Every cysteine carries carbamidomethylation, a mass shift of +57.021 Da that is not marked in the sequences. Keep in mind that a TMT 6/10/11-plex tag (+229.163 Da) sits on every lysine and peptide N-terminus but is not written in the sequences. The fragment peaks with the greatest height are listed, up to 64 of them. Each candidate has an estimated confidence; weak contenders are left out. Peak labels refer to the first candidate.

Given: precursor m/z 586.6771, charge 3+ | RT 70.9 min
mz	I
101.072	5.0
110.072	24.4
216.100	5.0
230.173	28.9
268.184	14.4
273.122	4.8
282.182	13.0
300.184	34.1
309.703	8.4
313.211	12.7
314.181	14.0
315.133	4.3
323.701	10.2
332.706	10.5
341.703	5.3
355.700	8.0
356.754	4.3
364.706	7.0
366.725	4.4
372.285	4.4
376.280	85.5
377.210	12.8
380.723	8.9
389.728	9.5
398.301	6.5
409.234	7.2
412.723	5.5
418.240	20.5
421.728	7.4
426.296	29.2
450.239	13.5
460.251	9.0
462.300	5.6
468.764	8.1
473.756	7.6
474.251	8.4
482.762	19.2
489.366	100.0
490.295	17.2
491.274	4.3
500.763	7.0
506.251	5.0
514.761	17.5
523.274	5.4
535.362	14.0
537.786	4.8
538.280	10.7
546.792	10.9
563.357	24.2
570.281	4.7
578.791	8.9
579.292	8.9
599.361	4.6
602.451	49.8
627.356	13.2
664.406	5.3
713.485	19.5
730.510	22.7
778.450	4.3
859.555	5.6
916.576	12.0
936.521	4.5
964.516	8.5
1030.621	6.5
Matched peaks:
489.366: y2
376.280: y1
602.451: y3
426.296: b2-64
230.173: cleaved tag
110.072: immonium H
563.357: b3-64
730.510: y4
713.485: y4-17
514.761: b7^2+
490.295: b2
314.181: b3^2+
450.239: b6^2+
627.356: b3
377.210: b1
916.576: y6
579.292: b8^2+ 13C
578.791: b8^2+
964.516: b7-64
355.700: b4-18^2+
421.728: b5^2+
364.706: b4^2+
1030.621: y7
462.300: a2
859.555: y5
412.723: b5-18^2+
664.406: b4-64
216.100: internal TN
101.072: immonium Q
506.251: b7-17^2+
273.122: internal TNG
570.281: b8-17^2+
599.361: a3
315.133: internal GEQ
778.450: b5-64
Peptide matches:
#1 M[Oxidation]LHTNGEQLLK [near certain, 99%]
Molecular formula: C71[13C]8H134N18[15N]2O22S | Backbone bonds with an ion: 10 of 10 | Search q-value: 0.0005 | Source protein: Beta-lactamase domain protein (Dhaf_0271, B8G0S0) | Position in protein: 1-11 | Taxon: Desulfitobacterium hafniense | Neutral mass: 1757.009 Da

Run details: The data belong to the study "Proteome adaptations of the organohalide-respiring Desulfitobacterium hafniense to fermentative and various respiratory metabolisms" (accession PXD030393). Species: Desulfitobacterium hafniense DCB-2. The sample: strain: DCB-2; material: cells; extract: OFF-Gel peptide fraction; fraction: 09. Digestion was done with trypsin. The instrument was Orbitrap Fusion Lumos, and the fragmentation method was HCD.